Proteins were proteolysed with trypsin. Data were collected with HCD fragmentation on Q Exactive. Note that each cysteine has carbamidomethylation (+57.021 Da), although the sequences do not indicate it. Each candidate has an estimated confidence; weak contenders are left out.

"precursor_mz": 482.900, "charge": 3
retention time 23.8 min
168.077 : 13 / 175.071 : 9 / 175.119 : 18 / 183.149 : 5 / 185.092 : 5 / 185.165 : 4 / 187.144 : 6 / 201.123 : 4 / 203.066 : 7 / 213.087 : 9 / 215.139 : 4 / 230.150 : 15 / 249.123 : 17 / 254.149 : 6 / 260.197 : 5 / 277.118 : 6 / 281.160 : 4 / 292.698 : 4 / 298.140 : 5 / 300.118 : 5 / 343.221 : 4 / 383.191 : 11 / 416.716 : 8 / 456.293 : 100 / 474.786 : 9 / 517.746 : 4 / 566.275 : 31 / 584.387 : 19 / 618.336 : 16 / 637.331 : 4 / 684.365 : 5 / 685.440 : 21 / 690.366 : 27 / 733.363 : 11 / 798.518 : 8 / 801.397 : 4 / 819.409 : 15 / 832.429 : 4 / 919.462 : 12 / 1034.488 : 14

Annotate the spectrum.
618.34 y4, 733.36 y5 +D, 832.43 y6 +V, 416.72 y6 2+, 919.46 y7 +S, 1034.49 y8 +D, 517.75 y8 2+, 566.28 y9 2+ +P, 203.07 b2 +DS, 298.14 b3-H2O, 175.07 a2, 300.12 internal PDS

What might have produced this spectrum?
DSLPDSVDWREK
Confidence: 0.99

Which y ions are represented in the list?
y4, y5, y6, y7, y8 and y9.

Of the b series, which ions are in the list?
b2.

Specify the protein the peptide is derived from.
Actinidain (LOC104220565, A0A1U7W549, Nicotiana sylvestris), residues 140 to 151 (not unique: other genes encoding it, 3).